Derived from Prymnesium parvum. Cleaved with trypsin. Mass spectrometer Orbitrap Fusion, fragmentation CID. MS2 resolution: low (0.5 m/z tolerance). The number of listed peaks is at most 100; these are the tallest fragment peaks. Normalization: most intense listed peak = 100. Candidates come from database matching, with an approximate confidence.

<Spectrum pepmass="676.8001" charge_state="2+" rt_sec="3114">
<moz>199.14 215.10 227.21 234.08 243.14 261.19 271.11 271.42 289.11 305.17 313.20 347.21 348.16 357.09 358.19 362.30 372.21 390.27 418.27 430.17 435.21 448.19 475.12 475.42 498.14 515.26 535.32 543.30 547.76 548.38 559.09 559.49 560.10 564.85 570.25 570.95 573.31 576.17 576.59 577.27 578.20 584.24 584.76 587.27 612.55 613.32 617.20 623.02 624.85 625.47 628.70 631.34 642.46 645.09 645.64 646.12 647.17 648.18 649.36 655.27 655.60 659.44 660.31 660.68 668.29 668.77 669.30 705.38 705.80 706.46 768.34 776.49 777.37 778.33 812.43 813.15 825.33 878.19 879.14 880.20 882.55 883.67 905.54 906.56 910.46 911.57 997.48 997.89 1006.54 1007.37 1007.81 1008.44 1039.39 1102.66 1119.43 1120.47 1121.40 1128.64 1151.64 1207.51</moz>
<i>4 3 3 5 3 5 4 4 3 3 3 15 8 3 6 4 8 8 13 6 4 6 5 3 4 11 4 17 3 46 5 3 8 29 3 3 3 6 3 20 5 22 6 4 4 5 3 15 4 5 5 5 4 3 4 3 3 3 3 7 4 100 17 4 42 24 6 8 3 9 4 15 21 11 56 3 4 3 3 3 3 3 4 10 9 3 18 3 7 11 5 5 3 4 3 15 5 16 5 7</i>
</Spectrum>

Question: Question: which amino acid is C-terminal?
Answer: Lysine (K).

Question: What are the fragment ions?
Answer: 668.29 -> prec-H2O 2+; 777.37 -> b7; 577.27 -> b5; 347.21 -> b3 or y3; 776.49 -> y7; 778.33 -> b7 M+1; 705.38 -> y6; 430.17 -> b4-H2O; 448.19 -> b4; 578.20 -> b5 M+1; 905.54 -> y8; 475.42 -> y4

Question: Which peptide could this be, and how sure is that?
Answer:
1. DAC[+57.0215]TEAETQLSK	0.99

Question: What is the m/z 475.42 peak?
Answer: m/z: 475.42 | Ion: y4 | Description: the last 4 residues (QLSK), charge 1+

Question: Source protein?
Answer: Peptidase M3A/M3B catalytic domain-containing protein (AB1Y20_023478, A0AB34JGU1), residues 132 to 143.